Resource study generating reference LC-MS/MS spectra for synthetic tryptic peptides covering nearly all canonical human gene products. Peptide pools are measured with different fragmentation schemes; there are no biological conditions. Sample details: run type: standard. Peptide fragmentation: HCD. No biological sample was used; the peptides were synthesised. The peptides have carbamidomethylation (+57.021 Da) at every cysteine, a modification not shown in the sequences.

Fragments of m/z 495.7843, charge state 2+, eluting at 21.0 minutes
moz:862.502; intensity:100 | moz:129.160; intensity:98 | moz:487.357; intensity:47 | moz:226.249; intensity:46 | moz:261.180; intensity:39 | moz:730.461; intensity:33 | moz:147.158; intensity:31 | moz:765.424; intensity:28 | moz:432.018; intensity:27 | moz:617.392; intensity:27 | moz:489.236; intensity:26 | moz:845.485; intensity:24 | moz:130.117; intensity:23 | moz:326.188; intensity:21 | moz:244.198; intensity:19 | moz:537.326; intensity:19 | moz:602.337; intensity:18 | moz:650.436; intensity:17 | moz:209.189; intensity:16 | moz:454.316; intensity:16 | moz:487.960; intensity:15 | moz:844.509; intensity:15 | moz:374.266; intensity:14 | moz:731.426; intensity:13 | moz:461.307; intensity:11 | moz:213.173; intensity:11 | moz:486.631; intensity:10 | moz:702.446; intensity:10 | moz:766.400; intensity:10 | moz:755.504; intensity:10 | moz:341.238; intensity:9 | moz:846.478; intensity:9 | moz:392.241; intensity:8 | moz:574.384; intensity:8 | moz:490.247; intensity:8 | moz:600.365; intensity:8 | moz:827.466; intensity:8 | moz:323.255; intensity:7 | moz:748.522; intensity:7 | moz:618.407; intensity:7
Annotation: 765.424 = y6
Suggested sequence: KPDIYINK
Match confidence: 0.60
Observed mass: 989.554 Da